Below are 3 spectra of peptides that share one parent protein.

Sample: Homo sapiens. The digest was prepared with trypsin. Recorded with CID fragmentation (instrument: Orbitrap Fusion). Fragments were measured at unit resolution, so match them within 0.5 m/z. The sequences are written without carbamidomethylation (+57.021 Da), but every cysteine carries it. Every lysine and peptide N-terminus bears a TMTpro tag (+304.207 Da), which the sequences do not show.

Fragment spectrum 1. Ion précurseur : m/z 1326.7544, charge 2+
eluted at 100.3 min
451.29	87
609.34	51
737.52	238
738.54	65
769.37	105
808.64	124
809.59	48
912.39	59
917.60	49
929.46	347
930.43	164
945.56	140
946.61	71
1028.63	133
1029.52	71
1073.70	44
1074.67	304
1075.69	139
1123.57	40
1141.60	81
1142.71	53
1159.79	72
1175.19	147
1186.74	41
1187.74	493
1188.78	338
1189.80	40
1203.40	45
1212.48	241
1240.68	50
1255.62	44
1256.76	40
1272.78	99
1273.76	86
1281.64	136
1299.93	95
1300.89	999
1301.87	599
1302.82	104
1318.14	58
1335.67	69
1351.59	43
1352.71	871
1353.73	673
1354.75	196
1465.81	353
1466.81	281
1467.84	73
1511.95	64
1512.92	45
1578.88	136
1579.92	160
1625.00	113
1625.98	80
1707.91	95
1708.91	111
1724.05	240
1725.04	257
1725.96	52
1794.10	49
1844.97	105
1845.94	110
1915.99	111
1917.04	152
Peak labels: 451.29 [y1] | 609.34 [y3] | 737.52 [b1] | 738.54 [b1 isotope] | 769.37 [y4] | 808.64 [b2] | 809.59 [b2 isotope] | 912.39 [y5-NH3] | 917.60 [a3] | 929.46 [y5] | 930.43 [y5 isotope] | 945.56 [b3] | 946.61 [b3 isotope] | 1028.63 [y6] | 1029.52 [y6 isotope] | 1074.67 [b4] | 1075.69 [b4 isotope] | 1123.57 [y7-H2O] | 1141.60 [y7] | 1142.71 [y7 isotope] | 1159.79 [a5] | 1187.74 [b5] | 1188.78 [b5 isotope] | 1255.62 [y8] | 1256.76 [y8 isotope] | 1272.78 [a6] | 1300.89 [b6] | 1301.87 [b6 isotope] | 1335.67 [y9-NH3] | 1352.71 [y9] | 1353.73 [y9 isotope] | 1465.81 [y10] | 1466.81 [y10 isotope] | 1511.95 [b8] | 1512.92 [b8 isotope] | 1578.88 [y11] | 1579.92 [y11 isotope] | 1625.00 [b9] | 1625.98 [b9 isotope] | 1707.91 [y12] | 1708.91 [y12 isotope] | 1724.05 [b10] | 1725.04 [b10 isotope] | 1844.97 [y13] | 1845.94 [y13 isotope] | 1915.99 [y14] | 1917.04 [y14 isotope]
Match: KAHEILPNLVCCSAK - 99%

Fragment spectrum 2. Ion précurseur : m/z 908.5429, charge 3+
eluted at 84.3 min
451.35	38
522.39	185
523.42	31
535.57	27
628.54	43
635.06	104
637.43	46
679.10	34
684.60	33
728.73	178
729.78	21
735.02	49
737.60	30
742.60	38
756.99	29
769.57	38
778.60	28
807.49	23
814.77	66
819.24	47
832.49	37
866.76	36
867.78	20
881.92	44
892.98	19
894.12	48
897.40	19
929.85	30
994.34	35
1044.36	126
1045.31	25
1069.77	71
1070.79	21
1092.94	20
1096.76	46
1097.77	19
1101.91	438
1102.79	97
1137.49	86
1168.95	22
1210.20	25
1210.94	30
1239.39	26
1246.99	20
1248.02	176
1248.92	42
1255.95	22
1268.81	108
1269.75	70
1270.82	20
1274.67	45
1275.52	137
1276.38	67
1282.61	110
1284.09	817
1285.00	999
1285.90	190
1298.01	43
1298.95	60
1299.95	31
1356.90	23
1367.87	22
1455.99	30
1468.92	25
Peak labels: 451.35 [y1] | 522.39 [y2] | 523.42 [y2 isotope] | 628.54 [y6++] | 635.06 [b6++] | 637.43 [y3] | 679.10 [y7++] | 684.60 [b7++] | 728.73 [y8++] | 737.60 [b1] | 778.60 [b9++] | 814.77 [y10++] | 866.76 [b2] | 867.78 [b2 isotope] | 994.34 [y13++] | 1044.36 [b11++] | 1069.77 [y4] | 1070.79 [y4 isotope] | 1096.76 [b4] | 1097.77 [b4 isotope] | 1101.91 [b12++] | 1137.49 [b13++] | 1168.95 [y5] | 1255.95 [y6] | 1268.81 [b6] | 1269.75 [b6 isotope] | 1356.90 [y7] | 1367.87 [b7] | 1455.99 [y8] | 1468.92 [b8]
Match: KETEGDVTSVKDAK - 99%

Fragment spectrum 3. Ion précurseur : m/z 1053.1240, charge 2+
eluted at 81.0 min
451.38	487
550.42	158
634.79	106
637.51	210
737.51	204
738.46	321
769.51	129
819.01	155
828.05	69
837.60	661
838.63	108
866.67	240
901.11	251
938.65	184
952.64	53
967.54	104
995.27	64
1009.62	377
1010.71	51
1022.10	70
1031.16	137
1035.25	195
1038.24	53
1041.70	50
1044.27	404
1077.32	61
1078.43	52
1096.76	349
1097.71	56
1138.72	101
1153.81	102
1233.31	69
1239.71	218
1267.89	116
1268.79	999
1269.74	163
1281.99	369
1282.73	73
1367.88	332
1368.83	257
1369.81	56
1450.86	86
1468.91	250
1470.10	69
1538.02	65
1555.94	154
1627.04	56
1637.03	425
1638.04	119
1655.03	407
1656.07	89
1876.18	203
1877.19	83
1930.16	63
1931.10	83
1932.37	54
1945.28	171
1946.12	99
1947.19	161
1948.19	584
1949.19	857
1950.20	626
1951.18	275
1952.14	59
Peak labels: 451.38 [y1] | 550.42 [y2] | 637.51 [y3] | 737.51 [b1] | 738.46 [y4] | 828.05 [b10++] | 837.60 [y5] | 866.67 [b2] | 952.64 [y6] | 1009.62 [y7] | 1010.71 [y7 isotope] | 1044.27 [prec-H2O++] | 1096.76 [b4] | 1097.71 [b4 isotope] | 1138.72 [y8] | 1153.81 [b5] | 1239.71 [y9] | 1268.79 [b6] | 1269.74 [b6 isotope] | 1367.88 [b7] | 1368.83 [y10] | 1369.81 [y10 isotope] | 1450.86 [b8-H2O] | 1468.91 [b8] | 1470.10 [b8 isotope] | 1538.02 [b9-H2O] | 1555.94 [b9] | 1627.04 [a10] | 1637.03 [b10-H2O] | 1638.04 [b10-H2O isotope] | 1655.03 [b10] | 1656.07 [b10 isotope]
Match: KETEGDVTSVK - 99%

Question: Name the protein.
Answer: T-complex protein 1 subunit theta (CCT8, P50990).

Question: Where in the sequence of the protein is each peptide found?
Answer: KAHEILPNLVCCSAK (138-152), KETEGDVTSVK (225-235), KETEGDVTSVKDAK (225-238).

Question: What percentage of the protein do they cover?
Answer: They account for 29 of the protein's 548 residues (5%).